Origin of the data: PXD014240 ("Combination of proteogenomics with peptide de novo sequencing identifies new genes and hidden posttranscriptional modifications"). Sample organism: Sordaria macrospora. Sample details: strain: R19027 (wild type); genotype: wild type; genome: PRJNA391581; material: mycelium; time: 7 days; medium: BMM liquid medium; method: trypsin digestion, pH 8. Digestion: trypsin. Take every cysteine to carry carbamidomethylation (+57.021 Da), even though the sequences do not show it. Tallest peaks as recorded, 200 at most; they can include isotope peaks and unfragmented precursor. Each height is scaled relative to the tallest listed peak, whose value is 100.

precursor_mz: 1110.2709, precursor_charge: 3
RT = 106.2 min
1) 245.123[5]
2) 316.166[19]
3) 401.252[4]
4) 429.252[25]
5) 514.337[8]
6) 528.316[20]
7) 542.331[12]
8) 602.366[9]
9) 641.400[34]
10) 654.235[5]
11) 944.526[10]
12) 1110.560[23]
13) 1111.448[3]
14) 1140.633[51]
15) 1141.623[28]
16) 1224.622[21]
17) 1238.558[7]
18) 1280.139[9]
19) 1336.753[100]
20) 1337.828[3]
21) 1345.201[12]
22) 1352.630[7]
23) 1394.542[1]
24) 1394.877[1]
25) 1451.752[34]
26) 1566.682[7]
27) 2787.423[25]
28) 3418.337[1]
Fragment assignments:
  602.366 y5+
  944.526 y8+
  1140.633 y10+
  1336.753 y12+
  1451.752 y13+
  2787.423 y25+
  429.252 b4+
  542.331 b5+
  641.400 b6+
  245.123 y2-NH3+
  401.252 a4+
  514.337 a5+
  316.166 internal-PFA
  528.316 internal-PFALV
Candidate sequences:
* LPFALVIQPYAALHDLDDPVPVVQDQVISR, 60%